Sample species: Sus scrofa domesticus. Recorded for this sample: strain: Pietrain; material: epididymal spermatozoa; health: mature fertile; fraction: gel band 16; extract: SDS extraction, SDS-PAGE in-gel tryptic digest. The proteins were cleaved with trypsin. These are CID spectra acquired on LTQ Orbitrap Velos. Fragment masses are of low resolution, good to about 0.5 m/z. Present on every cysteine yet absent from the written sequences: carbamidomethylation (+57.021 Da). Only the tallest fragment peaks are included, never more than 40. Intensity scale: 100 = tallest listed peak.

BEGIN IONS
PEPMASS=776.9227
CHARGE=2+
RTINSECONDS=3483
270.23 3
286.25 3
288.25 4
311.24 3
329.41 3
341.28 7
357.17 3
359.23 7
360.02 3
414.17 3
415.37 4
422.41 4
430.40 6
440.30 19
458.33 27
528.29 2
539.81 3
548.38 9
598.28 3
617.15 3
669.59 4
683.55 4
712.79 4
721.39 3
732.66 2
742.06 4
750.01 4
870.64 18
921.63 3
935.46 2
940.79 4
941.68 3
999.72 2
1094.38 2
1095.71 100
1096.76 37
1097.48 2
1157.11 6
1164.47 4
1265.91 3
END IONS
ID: GETAVPGAPEALTALR (highly likely)
Formula: C67H113N19O23 | Matched intensity: 72% | Bonds covered: 3 of 15 | Precursor neutral mass: 1551.831 Da
Assigned peaks: 870.64 (y8), 1095.71 (y11), 548.38 (y11^2), 359.23 (b4), 458.33 (b5), 683.55 (b8), 270.23 (b3-H2O), 341.28 (b4-H2O), 440.30 (b5-H2O), 430.40 (a5), 1096.76 (y11 isotope)